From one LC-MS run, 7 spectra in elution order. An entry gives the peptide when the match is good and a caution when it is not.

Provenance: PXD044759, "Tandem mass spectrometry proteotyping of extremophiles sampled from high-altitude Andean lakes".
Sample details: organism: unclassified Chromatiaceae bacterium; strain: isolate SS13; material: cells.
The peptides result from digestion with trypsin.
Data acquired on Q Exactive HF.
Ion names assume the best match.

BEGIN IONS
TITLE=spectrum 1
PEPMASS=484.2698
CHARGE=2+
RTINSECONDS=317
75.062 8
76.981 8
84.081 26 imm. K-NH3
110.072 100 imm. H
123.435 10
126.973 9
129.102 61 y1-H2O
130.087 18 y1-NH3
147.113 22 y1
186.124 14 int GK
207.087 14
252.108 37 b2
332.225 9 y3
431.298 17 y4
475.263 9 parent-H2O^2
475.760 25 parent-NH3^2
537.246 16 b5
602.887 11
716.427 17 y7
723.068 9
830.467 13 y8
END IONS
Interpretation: HNGVEVGKK (0.90)
PTMs: none | Intensity explained: 85%

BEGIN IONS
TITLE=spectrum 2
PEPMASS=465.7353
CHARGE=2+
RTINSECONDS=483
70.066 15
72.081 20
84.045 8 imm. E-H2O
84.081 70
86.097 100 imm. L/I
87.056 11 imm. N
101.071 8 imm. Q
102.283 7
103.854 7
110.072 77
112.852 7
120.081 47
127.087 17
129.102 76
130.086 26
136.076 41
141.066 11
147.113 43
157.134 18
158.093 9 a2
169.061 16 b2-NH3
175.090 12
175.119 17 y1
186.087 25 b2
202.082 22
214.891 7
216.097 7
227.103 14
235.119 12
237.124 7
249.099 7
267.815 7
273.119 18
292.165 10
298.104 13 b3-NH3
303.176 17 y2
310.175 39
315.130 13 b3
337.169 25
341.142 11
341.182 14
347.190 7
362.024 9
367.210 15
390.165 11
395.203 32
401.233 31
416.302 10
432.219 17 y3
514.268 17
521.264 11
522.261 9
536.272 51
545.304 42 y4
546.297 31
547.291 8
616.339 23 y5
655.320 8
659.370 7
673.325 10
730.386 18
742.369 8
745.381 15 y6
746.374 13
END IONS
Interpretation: ANEALEQR (0.95)
PTMs: none | Intensity explained: 25%

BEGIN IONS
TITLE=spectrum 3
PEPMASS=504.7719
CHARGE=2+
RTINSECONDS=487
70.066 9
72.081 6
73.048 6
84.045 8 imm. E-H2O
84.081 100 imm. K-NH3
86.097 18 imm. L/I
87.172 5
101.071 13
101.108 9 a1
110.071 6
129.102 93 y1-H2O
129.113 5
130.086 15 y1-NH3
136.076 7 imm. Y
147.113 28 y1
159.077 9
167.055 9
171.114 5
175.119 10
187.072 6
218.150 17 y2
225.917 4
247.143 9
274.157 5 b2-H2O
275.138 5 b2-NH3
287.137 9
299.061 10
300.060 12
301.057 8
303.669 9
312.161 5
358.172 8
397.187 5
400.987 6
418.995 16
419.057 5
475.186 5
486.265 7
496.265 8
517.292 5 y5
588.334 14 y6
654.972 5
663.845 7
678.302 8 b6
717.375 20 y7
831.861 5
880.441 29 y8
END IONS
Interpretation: KYEAEGIAK (0.99)
PTMs: none | Intensity explained: 62%

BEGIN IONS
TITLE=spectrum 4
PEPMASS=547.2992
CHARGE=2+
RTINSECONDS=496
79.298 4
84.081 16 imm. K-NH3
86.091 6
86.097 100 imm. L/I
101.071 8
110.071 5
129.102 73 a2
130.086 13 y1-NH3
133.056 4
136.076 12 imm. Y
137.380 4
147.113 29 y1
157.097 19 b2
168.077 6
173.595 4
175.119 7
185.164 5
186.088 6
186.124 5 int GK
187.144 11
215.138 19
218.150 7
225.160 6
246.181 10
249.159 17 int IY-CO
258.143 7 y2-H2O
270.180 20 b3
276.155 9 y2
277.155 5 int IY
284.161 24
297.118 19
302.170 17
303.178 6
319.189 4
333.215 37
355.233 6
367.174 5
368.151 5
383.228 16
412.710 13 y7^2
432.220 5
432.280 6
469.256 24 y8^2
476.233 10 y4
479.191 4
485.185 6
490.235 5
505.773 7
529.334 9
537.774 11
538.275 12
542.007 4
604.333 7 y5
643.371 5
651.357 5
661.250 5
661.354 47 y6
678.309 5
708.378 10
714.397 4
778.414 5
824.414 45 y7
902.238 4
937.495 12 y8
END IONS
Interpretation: GVIYGKAEEK (0.98)
PTMs: none | Intensity explained: 57%

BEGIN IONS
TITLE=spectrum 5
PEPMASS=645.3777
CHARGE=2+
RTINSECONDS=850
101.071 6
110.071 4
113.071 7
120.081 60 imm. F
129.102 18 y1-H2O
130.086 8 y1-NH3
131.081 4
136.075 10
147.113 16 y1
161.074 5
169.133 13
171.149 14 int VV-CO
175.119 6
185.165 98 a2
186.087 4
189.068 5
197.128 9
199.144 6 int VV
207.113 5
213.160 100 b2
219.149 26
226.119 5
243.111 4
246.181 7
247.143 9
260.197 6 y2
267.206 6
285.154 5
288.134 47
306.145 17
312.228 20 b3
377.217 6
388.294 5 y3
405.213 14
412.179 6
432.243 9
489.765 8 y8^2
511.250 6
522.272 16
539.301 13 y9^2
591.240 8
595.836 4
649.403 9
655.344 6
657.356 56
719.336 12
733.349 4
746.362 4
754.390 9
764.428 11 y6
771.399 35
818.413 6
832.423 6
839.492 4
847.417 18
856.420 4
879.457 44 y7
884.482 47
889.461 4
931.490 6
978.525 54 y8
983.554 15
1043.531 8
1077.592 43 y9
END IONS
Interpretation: VLVVDNDFKLK (0.98)
PTMs: none | Intensity explained: 50%

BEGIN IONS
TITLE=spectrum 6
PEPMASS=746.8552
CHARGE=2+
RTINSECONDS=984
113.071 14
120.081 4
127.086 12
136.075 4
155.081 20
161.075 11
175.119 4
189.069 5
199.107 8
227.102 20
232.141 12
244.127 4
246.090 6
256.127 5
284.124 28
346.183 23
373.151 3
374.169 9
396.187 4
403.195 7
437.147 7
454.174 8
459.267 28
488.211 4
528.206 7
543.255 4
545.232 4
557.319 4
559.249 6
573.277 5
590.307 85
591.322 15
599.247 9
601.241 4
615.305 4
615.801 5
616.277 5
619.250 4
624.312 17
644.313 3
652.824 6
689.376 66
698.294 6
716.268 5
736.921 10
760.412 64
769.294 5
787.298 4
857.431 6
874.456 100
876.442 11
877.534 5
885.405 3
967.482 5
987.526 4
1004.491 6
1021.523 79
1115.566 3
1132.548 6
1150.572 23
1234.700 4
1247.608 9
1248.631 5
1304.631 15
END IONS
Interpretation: unidentified

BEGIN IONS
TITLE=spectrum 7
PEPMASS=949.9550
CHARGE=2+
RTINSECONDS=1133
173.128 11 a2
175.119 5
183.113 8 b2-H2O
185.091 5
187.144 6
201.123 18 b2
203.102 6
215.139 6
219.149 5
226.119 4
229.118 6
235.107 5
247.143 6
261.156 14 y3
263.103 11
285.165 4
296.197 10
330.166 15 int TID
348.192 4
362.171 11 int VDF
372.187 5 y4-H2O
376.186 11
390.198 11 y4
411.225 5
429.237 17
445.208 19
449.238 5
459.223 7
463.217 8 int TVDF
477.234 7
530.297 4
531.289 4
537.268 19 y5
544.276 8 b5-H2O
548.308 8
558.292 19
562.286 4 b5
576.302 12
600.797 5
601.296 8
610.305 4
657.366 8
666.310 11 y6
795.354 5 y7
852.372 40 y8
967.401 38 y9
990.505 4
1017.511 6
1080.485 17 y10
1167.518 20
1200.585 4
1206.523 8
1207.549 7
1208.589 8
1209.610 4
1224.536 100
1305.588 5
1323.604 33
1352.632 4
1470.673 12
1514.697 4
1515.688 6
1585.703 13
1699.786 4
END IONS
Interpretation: VTVDFVGTIDGEEFEGGK (0.99)
PTMs: none | Intensity explained: 34%